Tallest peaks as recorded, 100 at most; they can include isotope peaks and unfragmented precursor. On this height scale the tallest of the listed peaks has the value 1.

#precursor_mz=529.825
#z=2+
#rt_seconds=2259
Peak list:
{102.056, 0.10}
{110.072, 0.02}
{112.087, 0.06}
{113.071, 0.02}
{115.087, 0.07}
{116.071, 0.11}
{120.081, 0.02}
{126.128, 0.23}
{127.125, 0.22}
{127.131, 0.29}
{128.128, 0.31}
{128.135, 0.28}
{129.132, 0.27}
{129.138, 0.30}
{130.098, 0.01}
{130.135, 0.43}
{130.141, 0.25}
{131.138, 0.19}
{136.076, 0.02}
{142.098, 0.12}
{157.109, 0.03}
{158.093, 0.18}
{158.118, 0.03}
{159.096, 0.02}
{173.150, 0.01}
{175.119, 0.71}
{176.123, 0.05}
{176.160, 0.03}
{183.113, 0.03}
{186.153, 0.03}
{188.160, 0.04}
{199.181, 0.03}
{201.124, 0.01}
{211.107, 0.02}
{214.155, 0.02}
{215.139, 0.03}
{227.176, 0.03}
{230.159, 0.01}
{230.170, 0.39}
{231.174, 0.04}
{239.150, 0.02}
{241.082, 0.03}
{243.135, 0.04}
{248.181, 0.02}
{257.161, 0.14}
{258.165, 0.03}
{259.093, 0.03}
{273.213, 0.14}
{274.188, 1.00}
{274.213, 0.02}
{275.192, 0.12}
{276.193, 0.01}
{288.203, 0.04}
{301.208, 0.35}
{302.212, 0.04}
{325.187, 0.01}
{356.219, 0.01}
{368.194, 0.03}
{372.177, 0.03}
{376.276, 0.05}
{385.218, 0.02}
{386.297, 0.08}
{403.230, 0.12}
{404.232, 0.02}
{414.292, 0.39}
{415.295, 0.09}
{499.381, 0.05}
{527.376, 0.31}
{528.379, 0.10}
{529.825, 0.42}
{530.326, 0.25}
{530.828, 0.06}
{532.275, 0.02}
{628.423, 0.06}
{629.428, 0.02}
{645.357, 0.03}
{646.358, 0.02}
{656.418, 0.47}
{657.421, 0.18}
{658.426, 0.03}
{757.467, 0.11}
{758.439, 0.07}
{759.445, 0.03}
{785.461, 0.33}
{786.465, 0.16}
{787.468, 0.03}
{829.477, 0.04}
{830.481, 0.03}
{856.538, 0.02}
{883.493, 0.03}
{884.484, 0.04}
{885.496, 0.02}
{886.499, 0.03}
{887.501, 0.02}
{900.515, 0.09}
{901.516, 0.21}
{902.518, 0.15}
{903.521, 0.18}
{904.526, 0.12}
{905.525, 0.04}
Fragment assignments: 102.06: imm E; 112.09: imm R-NH3; 126.13: reporter; 127.13: reporter; 127.13: reporter; 128.13: reporter; 128.14: reporter; 129.13: reporter; 129.14: reporter; 130.14: reporter; 130.14: reporter; 131.14: reporter; 157.11: y1-H2O; 158.09: y1-NH3; 159.10: y1-NH3 13C; 175.12: y1; 176.12: y1 13C; 199.18: int. LL-CO; 215.14: int. LE-CO; 227.18: int. LL; 230.17: intact tag; 231.17: intact tag 13C; 241.08: int. EE-H2O; 243.14: int. LE; 257.16: y2-NH3; 258.17: y2-NH3 13C; 259.09: int. EE; 273.21: a1; 274.19: y2; 274.21: a1 13C; 275.19: y2 13C; 276.19: y2 13C2; 301.21: b1; 302.21: b1 13C; 356.22: int. LLE; 372.18: int. LEE; 385.22: y3-H2O; 386.30: a2; 403.23: y3; 404.23: y3 13C; 414.29: b2; 415.30: b2 13C; 499.38: a3; 527.38: b3; 528.38: b3 13C; 529.83: prec²⁺; 530.33: prec²⁺ 13C; 530.83: prec²⁺ 13C2; 532.28: y4; 628.42: a4; 629.43: a4 13C; 645.36: y5; 646.36: y5 13C; 656.42: b4; 657.42: b4 13C; 658.43: b4 13C2; 757.47: a5; 758.44: y6; 759.45: y6 13C; 785.46: b5; 786.47: b5 13C; 787.47: b5 13C2
Interpretation: [TMT6plex]-ALLEEVR (0.99)
Mods: a TMT 6/10/11-plex tag on the N-terminus; Molecular formula: C44[13C]4H84N11[15N]O14; Theoretical neutral mass: 1057.6334 Da; Matched intensity: 84%; Cleavages seen: 6 of 6; From protein: KIF-binding protein (Kifbp, Q6ZPU9); Measured neutral mass: 1057.635 Da

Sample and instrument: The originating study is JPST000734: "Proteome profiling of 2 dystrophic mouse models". This one is from Mus musculus. Conditions of this sample: strain: C57BL/6 background; material: tibialis anterior muscle; health: mixed: healthy and Duchenne muscular dystrophy models; time: 80 weeks of age; multiplexed genotypes: wild type, mdx, mdx52 (3 mice each); fraction: IEF fraction 48. The enzyme used for digestion was trypsin. Instrument: Q Exactive; fragmentation: HCD.